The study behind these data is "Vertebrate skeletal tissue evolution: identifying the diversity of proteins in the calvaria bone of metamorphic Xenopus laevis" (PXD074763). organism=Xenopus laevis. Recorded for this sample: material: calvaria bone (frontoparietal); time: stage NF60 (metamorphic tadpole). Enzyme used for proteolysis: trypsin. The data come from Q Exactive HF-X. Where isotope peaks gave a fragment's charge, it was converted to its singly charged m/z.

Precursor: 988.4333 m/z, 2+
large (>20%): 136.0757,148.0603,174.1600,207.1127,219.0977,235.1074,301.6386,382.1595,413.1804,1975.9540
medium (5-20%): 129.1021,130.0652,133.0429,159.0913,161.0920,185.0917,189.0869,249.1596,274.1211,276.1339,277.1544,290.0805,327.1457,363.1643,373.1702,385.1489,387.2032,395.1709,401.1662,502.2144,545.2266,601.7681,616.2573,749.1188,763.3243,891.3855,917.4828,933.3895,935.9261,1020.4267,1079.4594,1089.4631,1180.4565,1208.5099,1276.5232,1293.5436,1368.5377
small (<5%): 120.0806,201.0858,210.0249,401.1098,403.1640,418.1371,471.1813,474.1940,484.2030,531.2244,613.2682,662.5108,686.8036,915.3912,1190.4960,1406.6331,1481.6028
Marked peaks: imm F at 120.08 | imm C(cam) at 133.04 | imm Y at 136.08 | y1 at 148.06 | a2 at 161.09 | b2 at 189.09 | y2-H2O at 201.09 | y2 at 219.10 | TNF internal at 363.16 | b4 at 373.17 | y3 at 382.16 | C[+57.0215]LL internal at 387.20 | PSSE internal at 401.17 | EC[+57.0215]L internal at 403.16 | QEC[+57.0215] internal at 418.14 | PSSET internal at 502.21 | QEC[+57.0215]L internal at 531.22 | PSSETN internal at 616.26 | b9-H2O at 933.39 | b10 at 1079.46 | b11-H2O at 1190.50 | b11 at 1208.51 | b12 at 1368.54 | b13 at 1481.60
Leading candidate: STPSSETNFQEC[+57.0215]LLYAE
Conf.: 0.90
Competing matches: STPSESTNFQEC[+57.0215]LLYAE (0.10)
The order of two neighbouring residues is in doubt.
Elemental formula: C84H126N20O33S
Precursor mass error: +0.2 ppm
Intensity explained: 40%
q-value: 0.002
Measured neutral mass: 1974.852 Da